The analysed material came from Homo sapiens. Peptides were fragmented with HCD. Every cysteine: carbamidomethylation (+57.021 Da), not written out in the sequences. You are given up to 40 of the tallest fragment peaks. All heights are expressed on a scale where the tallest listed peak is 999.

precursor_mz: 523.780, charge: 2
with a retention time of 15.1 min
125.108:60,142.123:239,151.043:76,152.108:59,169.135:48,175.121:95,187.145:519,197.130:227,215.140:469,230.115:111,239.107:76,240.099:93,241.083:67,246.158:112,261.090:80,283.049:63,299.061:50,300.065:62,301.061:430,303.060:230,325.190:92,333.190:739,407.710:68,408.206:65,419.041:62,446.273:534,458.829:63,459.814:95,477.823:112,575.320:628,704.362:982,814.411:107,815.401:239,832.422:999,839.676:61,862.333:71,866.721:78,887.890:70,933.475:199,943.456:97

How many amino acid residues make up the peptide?
Number of residues: 9.

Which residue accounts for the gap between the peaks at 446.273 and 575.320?
Spacing 129.047 -> glutamate (E), residue mass 129.043.

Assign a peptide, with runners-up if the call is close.
  LTQEELSAR, 0.99

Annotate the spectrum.
y1+ = 175.121, a2+ = 187.145, b2-H2O+ = 197.130, b2+ = 215.140, internal TQ = 230.115, y2+ = 246.158, b3-H2O+ = 325.190, y3+ = 333.190, y7-H2O++ = 407.710, y7-NH3++ = 408.206, y4+ = 446.273, y5+ = 575.320, y6+ = 704.362, y7-H2O+ = 814.411, y7-NH3+ = 815.401, y7+ = 832.422, y8+ = 933.475

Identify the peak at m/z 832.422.
mz=832.422; ion=y7+; description=the last 7 residues (QEELSAR), charge 1+

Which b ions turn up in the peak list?
b2.

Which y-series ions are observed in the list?
y1, y2, y3, y4, y5, y6, y7 and y8.

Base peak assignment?
That's y7+ at m/z 832.422, in other words the last 7 residues (QEELSAR), charge 1+.